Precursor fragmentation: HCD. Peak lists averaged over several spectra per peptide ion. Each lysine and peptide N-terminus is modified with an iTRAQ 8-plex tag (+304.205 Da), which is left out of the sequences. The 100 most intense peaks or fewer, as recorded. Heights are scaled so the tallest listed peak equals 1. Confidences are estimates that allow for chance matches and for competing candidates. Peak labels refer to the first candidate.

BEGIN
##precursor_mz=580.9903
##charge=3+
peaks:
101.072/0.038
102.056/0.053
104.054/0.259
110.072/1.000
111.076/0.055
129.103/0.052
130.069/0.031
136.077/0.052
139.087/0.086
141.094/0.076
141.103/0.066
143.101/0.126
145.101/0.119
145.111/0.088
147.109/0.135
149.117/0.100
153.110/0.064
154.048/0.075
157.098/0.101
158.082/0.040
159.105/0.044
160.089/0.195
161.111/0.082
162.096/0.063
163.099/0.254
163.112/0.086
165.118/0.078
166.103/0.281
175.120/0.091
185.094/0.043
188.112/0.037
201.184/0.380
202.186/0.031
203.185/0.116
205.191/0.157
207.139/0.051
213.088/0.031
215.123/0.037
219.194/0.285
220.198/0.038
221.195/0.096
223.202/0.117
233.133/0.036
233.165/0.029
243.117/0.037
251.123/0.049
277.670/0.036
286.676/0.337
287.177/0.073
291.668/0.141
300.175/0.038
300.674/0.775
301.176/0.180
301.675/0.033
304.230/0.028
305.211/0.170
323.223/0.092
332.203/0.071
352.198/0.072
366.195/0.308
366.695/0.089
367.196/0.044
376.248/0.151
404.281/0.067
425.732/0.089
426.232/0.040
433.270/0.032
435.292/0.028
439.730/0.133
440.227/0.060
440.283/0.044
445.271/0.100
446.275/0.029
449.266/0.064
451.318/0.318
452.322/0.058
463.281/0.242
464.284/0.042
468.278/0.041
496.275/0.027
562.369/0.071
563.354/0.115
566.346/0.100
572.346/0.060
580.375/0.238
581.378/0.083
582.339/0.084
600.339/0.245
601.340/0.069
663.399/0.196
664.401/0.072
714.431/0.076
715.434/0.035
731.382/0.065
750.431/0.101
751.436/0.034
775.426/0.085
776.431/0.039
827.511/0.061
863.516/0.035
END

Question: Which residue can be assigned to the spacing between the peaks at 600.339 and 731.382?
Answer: The separation is 131.043, consistent with methionine (M) at residue mass 131.040.

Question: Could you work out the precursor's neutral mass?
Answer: M = (m/z − 1.00728) × 3 = 1739.949 Da.

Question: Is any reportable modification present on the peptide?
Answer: None to report.

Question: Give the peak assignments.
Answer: y1+ +K at 451.318, y2+ +D at 566.346, y3+ +P at 663.399, y3++ at 332.203, y4+ +S at 750.431, y5+ +L at 863.516, b1+ +A at 376.248, b2+ +S at 463.281, b3+ +H at 600.339, b3++ at 300.674, b4+ +M at 731.382, b4++ at 366.195, b5++ +F at 439.730, b6++ +L at 496.275, b2-H2O+ at 445.271, b3-H2O++ at 291.668, a2+ at 435.292, a3+ at 572.346, internal-SP-CO at 157.098, internal-SP at 185.094, internal-PD at 213.088, imm. M at 104.054, imm. H at 110.072, whole tag at 305.211, imm. H isotope at 111.076, b3++ isotope at 301.176, b3++ 2nd isotope at 301.675, b4++ isotope at 366.695, b4++ 2nd isotope at 367.196, b5++ isotope at 440.227, b2-H2O+ isotope at 446.275, y1+ isotope at 452.322, b2+ isotope at 464.284, b3+ isotope at 601.340, y3+ isotope at 664.401, y4+ isotope at 751.436

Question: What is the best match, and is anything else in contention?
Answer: ASHMFLSPDK [99%]

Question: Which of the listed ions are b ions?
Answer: b1, b2, b3, b4, b5 and b6.

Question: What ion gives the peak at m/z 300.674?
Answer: mz=300.674; ion=b3++; description=the first 3 residues (ASH), charge 2+

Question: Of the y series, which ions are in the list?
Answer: y1, y2, y3, y4 and y5.